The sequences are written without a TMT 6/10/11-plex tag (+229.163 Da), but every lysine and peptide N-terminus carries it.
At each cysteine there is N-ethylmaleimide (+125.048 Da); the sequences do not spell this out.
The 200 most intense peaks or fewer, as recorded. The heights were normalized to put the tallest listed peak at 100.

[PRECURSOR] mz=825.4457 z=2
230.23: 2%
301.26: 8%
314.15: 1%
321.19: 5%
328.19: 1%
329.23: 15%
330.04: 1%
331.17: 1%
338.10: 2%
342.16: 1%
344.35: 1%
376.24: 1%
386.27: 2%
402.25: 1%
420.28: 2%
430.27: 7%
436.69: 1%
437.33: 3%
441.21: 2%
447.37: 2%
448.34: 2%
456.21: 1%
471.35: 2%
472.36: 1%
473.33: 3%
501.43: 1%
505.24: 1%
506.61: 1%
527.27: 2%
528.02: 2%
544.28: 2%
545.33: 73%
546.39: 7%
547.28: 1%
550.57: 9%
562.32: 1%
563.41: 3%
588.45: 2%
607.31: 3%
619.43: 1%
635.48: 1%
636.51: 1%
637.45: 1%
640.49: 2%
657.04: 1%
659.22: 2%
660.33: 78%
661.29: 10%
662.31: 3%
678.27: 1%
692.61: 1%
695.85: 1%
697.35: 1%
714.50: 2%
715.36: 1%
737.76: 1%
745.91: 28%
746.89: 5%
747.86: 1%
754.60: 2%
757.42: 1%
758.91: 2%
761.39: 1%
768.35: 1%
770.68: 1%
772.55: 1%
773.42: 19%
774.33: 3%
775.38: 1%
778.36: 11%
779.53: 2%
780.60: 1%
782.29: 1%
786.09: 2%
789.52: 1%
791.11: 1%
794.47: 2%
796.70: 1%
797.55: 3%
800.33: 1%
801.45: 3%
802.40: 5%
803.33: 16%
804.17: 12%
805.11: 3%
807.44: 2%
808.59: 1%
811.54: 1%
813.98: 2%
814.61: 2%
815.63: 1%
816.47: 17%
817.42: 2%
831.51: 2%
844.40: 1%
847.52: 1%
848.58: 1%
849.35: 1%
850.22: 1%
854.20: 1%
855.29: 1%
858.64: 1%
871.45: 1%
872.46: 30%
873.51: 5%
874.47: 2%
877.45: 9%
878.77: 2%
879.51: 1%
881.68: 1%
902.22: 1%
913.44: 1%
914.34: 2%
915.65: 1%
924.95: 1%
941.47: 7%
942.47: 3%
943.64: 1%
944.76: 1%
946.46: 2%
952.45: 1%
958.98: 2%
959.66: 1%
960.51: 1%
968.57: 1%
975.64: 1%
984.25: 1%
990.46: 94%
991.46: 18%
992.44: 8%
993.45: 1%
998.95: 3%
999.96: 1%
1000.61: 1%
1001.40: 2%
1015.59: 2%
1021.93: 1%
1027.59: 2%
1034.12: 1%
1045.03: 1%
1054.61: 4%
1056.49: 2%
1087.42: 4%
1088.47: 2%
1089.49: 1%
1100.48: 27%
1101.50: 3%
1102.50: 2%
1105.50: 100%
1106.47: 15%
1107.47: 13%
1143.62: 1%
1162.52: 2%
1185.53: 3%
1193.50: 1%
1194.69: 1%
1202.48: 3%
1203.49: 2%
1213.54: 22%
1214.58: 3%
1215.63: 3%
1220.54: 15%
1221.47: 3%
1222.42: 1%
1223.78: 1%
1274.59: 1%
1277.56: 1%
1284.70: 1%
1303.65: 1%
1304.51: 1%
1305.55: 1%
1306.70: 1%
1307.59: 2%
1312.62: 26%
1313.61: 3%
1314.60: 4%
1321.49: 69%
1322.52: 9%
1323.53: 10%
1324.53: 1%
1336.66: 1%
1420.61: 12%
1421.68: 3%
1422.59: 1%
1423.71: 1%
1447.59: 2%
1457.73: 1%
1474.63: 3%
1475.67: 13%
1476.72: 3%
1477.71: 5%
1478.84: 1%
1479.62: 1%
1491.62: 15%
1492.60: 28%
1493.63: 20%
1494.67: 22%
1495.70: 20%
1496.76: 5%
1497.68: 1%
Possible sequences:
1. VTDDLVCLVYR (very high)
Modifications: only the fixed ones | Molecular formula: C71[13C]4H121N16[15N]O22S | Calculated monoisotopic mass: 1648.8697 Da | Mass error: +4.3 ppm | Bond coverage: 10 of 10 | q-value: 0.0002 | Source protein: Signal recognition particle 9 kDa protein (Srp9, P49962) | Protein positions: 42-52 | Measured neutral mass: 1648.877 Da | Order not fixed by the main ion series: none
Annotated peaks:
301.26  a1
329.23  b1
338.10  y2
430.27  b2
437.33  y3
527.27  b3-H2O
545.33  b3
546.39  b3 isotope
660.33  b4
773.42  b5
774.33  b5 isotope
778.36  y5
779.53  y5 isotope
816.47  precursor-H2O++
872.46  b6
873.51  b6 isotope
877.45  y6
990.46  y7
991.46  y7 isotope
1087.42  y8-H2O
1100.48  b7
1101.50  b7 isotope
1105.50  y8
1106.47  y8 isotope
1185.53  a8
1202.48  y9-H2O
1213.54  b8
1214.58  b8 isotope
1220.54  y9
1221.47  y9 isotope
1312.62  b9
1313.61  b9 isotope
1321.49  y10
1322.52  y10 isotope
1475.67  b10
1476.72  b10 isotope

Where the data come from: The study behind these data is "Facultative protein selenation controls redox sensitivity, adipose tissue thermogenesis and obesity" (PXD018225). The material is from Mus musculus. Digested with trypsin. Mass spectrometer LTQ Orbitrap Velos, fragmentation CID. Fragment tolerance: 0.5 m/z.